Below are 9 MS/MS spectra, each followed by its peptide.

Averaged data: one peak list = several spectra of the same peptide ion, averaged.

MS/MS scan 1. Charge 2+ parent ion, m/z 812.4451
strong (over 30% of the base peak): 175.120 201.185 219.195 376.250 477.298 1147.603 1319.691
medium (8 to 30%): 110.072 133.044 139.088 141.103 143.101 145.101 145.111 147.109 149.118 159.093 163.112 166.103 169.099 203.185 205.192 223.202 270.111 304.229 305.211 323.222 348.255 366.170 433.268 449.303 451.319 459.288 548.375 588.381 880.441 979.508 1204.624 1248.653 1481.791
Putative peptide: (itraq8)-ATPAVGFAMGLER (probable, 90%)
Labelled peaks: 175.120 -> y1; 880.441 -> y8; 979.508 -> y9; 1147.603 -> y11; 1248.653 -> y12; 376.250 -> b1; 477.298 -> b2; 459.288 -> b2-H2O; 348.255 -> a1; 449.303 -> a2; 305.211 -> whole tag

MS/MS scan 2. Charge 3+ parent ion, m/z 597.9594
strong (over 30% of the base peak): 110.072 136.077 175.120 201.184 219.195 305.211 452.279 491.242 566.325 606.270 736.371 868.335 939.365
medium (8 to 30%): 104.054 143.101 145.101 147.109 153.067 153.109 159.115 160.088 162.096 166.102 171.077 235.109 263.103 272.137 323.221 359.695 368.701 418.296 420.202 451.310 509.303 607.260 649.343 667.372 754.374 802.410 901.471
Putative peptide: (itraq8)-FGGTSVADFDAMNR (confident, 99%)
Labelled peaks: 175.120 -> y1; 420.202 -> y3; 491.242 -> y4; 606.270 -> y5; 868.335 -> y7; 452.279 -> b1; 509.303 -> b2; 566.325 -> b3; 667.372 -> b4; 272.137 -> y2-NH3; 649.343 -> b4-H2O; 736.371 -> b5-H2O; 235.109 -> internal DF-CO; 263.103 -> internal DF; 104.054 -> immonium M; 305.211 -> whole tag

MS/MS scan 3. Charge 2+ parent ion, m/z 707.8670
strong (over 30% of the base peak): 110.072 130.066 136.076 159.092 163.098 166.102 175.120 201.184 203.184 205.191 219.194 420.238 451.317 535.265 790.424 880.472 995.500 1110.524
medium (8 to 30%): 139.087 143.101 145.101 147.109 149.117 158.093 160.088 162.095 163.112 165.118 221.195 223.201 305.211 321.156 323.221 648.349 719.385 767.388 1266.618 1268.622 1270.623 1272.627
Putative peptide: (itraq8)-DDIAAWTYR (confident, 99%)
Labelled peaks: 175.120 -> y1; 767.388 -> y6; 880.472 -> y7; 995.500 -> y8; 420.238 -> b1; 535.265 -> b2; 648.349 -> b3; 719.385 -> b4; 790.424 -> b5; 158.093 -> y1-NH3; 321.156 -> y2-NH3; 136.076 -> immonium Y; 159.092 -> immonium W; 305.211 -> whole tag

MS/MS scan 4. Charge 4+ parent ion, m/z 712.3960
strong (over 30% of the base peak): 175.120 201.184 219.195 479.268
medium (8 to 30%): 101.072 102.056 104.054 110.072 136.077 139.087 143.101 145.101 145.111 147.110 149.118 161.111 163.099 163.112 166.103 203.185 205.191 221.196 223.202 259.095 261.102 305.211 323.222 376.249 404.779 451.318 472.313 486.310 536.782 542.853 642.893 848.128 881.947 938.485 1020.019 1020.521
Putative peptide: (itraq8)-AK(itraq8)YIAETFLEDAREVNNVR (probable, 90%)
Labelled peaks: 175.120 -> y1; 479.268 -> y8²⁺; 536.782 -> y9²⁺; 881.947 -> y15²⁺; 938.485 -> y16²⁺; 1020.019 -> y17²⁺; 376.249 -> b1; 404.779 -> b2²⁺; 486.310 -> b3²⁺; 542.853 -> b4²⁺; 642.893 -> b6²⁺; 102.056 -> immonium E; 136.077 -> immonium Y; 305.211 -> whole tag; 1020.521 -> y17²⁺ isotope

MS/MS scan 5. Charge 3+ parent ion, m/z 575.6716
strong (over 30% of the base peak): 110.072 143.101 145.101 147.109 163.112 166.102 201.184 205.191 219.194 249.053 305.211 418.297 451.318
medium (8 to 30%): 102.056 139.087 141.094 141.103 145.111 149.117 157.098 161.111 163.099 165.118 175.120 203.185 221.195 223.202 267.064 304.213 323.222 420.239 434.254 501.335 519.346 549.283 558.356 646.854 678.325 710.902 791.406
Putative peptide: (itraq8)-EDEIVIDRK(itraq8) (probable, 90%)
Labelled peaks: 451.318 -> y1; 304.213 -> y2²⁺; 434.254 -> b1; 549.283 -> b2; 678.325 -> b3; 791.406 -> b4; 102.056 -> immonium E; 305.211 -> whole tag

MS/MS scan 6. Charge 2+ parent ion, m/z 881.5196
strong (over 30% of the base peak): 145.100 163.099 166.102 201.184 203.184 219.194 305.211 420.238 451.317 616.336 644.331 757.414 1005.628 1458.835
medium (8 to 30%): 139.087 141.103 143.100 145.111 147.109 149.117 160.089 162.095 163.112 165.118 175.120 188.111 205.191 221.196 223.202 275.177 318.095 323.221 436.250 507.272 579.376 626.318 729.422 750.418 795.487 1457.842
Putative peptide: (itraq8)-DSHLPISGSIK(itraq8) (confident, 99%)
Labelled peaks: 451.317 -> y1; 795.487 -> y5; 1005.628 -> y7; 420.238 -> b1; 507.272 -> b2; 644.331 -> b3; 757.414 -> b4; 626.318 -> b3-H2O; 616.336 -> a3; 729.422 -> a4; 305.211 -> whole tag

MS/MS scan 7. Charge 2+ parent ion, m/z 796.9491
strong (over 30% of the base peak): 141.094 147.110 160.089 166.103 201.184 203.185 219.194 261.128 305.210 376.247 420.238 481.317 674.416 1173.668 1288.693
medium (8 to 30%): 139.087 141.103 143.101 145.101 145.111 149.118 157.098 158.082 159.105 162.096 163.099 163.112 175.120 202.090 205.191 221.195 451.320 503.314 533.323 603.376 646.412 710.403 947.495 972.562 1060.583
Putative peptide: (itraq8)-DLLGSQIQTASR (probable, 90%)
Labelled peaks: 175.120 -> y1; 947.495 -> y9; 1060.583 -> y10; 1173.668 -> y11; 420.238 -> b1; 533.323 -> b2; 646.412 -> b3; 305.210 -> whole tag

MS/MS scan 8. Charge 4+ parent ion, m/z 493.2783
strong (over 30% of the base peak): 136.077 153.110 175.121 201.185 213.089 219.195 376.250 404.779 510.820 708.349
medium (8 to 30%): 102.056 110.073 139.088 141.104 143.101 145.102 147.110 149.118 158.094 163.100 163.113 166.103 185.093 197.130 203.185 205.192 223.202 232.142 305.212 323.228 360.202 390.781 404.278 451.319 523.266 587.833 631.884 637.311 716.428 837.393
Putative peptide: (itraq8)-AK(itraq8)PDIEANYQGR (confident, 99%)
Labelled peaks: 175.121 -> y1; 232.142 -> y2; 360.202 -> y3; 523.266 -> y4; 637.311 -> y5; 708.349 -> y6; 837.393 -> y7; 376.250 -> b1; 404.779 -> b2²⁺; 510.820 -> b4²⁺; 631.884 -> b6²⁺; 158.094 -> y1-NH3; 185.093 -> internal PD-CO; 213.089 -> internal PD; 102.056 -> immonium E; 136.077 -> immonium Y; 305.212 -> whole tag

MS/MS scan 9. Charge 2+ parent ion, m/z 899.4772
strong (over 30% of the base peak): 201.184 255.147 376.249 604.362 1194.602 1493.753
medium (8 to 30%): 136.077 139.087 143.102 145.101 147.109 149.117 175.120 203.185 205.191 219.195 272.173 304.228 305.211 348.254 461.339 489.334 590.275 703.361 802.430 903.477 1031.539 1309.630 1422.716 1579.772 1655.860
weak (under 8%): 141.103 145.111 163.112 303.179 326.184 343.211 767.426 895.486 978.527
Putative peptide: (itraq8)-AIDYQTVISC(cam)APR (confident, 99%)
Labelled peaks: 175.120 -> y1; 272.173 -> y2; 343.211 -> y3; 590.275 -> y5; 703.361 -> y6; 802.430 -> y7; 903.477 -> y8; 1031.539 -> y9; 1194.602 -> y10; 1309.630 -> y11; 1422.716 -> y12; 376.249 -> b1; 489.334 -> b2; 604.362 -> b3; 767.426 -> b4; 895.486 -> b5; 255.147 -> y2-NH3; 326.184 -> y3-NH3; 978.527 -> b6-H2O; 348.254 -> a1; 461.339 -> a2; 136.077 -> immonium Y; 305.211 -> whole tag

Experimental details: The sample was sourced from Escherichia coli. Fragmentation mode: HCD.